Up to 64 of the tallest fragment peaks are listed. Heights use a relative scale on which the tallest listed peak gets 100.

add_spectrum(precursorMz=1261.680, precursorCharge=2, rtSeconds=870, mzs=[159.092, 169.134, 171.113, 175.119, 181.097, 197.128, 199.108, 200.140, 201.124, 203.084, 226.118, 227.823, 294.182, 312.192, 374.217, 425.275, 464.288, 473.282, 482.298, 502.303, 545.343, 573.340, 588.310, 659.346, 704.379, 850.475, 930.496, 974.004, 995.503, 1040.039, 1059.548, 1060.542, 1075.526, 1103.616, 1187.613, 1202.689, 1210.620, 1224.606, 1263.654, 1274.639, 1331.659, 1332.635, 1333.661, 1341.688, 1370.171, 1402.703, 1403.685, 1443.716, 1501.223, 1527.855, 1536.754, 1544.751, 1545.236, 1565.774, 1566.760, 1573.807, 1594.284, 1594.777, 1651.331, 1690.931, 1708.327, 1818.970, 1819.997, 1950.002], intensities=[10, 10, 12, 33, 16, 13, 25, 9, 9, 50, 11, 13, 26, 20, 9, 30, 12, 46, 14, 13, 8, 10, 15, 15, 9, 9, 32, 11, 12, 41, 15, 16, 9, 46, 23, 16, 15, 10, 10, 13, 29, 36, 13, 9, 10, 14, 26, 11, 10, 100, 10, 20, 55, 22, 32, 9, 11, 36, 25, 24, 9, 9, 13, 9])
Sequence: AGLFLAMQYPVEVPGVTVTNFLR - probable, 90%
PTMs: none
Calculated mass: 2521.3403 Da
Intensity explained: 24%
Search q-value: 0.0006
Peaks accounted for:
- y1, 175.119
- b5, 502.303
- a6, 545.343
- b6, 573.340
- b7, 704.379
- y7, 850.475
- b9, 995.503
- b10-NH3, 1075.526
- y10, 1103.616
- y11, 1202.689
- b13-NH3, 1402.703
- y14, 1527.855
- b15, 1573.807
- y16, 1818.970
- y17, 1950.002

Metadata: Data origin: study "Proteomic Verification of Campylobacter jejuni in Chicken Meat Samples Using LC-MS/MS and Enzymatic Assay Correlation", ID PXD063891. Conditions of this sample: material: bacterial colonies isolated from retail chicken meat; medium: selective agar, microaerobic, 37 °C; extract: whole-cell lysate, in-gel trypsin digest. The digesting enzyme was trypsin. What were the spectra measured on? Orbitrap Exploris 240.